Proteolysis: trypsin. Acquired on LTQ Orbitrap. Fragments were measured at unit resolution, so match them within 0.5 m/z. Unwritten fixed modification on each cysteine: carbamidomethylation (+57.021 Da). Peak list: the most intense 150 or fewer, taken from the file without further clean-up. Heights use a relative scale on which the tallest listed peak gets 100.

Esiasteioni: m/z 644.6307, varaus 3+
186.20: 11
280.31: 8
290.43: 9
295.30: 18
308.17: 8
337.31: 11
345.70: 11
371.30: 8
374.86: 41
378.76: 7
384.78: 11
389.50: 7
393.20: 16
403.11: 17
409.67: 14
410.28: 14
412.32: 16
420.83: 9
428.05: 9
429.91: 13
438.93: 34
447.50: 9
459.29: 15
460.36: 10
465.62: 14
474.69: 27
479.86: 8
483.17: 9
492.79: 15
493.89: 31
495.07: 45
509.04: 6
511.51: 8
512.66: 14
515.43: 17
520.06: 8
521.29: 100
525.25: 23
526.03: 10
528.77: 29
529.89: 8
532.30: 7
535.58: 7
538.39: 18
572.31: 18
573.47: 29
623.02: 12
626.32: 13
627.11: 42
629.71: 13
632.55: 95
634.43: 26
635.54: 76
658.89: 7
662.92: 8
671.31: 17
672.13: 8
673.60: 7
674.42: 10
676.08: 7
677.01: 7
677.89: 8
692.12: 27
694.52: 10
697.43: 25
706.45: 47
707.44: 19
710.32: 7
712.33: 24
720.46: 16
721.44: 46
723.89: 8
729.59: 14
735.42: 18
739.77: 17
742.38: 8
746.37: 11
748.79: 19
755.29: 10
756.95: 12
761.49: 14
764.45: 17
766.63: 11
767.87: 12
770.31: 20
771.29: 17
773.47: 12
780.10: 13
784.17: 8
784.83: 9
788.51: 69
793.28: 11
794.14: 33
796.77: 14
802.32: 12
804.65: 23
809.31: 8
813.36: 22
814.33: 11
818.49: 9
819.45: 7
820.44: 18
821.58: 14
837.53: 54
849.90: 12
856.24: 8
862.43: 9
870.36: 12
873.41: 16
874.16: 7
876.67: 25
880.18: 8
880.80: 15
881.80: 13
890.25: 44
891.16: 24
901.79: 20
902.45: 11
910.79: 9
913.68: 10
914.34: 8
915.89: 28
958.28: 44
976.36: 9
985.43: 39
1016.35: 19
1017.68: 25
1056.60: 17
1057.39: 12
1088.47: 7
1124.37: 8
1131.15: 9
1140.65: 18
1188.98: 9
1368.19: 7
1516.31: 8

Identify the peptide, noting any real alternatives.
HAVGPGTAGGAAS(ph)PSLQAM(ox)R (confidence 98%)

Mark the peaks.
280.31 = a3; 308.17 = b3; 374.86 = b9++; 393.20 = y3; 429.91 = b11-H2O++; 438.93 = b11++; 509.04 = b13-H3PO4++; 515.43 = y10-H3PO4++; 521.29 = y4; 634.43 = y5; 706.45 = b16++; 720.46 = a9; 721.44 = y6; 756.95 = b18-H3PO4++; 818.49 = y7; 862.43 = y18++; 985.43 = y8; 1056.60 = y9